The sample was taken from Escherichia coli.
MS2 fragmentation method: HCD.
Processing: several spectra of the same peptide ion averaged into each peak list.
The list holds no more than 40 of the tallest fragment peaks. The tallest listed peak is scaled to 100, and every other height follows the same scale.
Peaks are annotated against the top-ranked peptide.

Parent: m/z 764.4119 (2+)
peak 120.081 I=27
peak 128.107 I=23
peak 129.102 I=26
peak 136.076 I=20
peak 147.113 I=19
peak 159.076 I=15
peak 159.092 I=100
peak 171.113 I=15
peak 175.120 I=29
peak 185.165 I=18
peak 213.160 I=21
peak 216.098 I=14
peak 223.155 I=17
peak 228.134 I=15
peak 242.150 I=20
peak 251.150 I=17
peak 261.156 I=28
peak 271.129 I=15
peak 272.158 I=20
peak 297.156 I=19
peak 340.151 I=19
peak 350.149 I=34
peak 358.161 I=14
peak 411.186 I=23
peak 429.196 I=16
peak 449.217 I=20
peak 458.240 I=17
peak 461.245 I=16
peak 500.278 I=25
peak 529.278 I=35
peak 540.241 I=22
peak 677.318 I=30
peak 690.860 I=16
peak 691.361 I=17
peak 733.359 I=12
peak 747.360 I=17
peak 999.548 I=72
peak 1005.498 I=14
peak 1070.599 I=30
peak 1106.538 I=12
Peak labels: 147.113 [y1] | 999.548 [y9] | 500.278 [y9++] | 159.076 [b2] | 272.158 [b3] | 458.240 [b4] | 529.278 [b5] | 129.102 [y1-H2O] | 297.156 [int. PAQ] | 540.241 [int. PAQQD] | 159.092 [immonium W]
Proposed peptide: TGLWAPAQQDVTIK
Confidence in the match: good, 90%
Modified residues: none; Formula: C69H110N18O21; Matched intensity: 39%; Bond coverage: 5 of 13